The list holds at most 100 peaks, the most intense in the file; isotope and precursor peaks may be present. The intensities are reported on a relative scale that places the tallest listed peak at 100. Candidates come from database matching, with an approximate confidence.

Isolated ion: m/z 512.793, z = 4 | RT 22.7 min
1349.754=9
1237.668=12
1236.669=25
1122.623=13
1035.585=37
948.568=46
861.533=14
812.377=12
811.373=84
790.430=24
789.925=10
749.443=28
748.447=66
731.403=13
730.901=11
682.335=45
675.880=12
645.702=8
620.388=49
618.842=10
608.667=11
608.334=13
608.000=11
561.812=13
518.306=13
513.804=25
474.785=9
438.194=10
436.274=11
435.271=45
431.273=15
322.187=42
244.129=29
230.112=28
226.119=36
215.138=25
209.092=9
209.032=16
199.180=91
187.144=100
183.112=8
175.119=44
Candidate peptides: {"IIDKTQLNSSSLQK[+57.0215]LFR": "90%"}
Modifications: carbamidomethylation on K14
Calculated mass: 2047.1426 Da
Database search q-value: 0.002
Protein's organism: Homo sapiens
Order not fixed by the main ion series: D3-K4, T5-Q6
Fragment ions: {"199.18": "a2", "748.45": "y5", "620.39": "y4", "948.57": "y7", "435.27": "y3", "175.12": "y1", "322.19": "y2", "1035.59": "y8", "244.13": "int DK", "230.11": "int TQ", "1236.67": "y10", "431.27": "y6^2+", "861.53": "y6", "608.33": "y15^3+ isotope", "1122.62": "y9", "561.81": "y9^2+", "731.40": "y12-NH3^2+ isotope", "518.31": "y8^2+", "1237.67": "y10 isotope", "608.67": "y15^3+ 2nd isotope", "730.90": "y12-NH3^2+", "436.27": "y3 isotope", "608.00": "y15^3+", "618.84": "y10^2+", "789.93": "y13^2+", "1349.75": "y11", "474.79": "y7^2+", "645.70": "y16^3+"}

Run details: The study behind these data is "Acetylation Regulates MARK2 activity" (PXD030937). The origin of the sample is Homo sapiens. Recorded for this sample: strain: 293A; material: immunopurified MARK2 gel band from transfected cells; genotype: MARK2-K82R (kinase inactive) overexpression. The digesting enzyme was trypsin. Instrument = Q Exactive HF; fragmentation = HCD.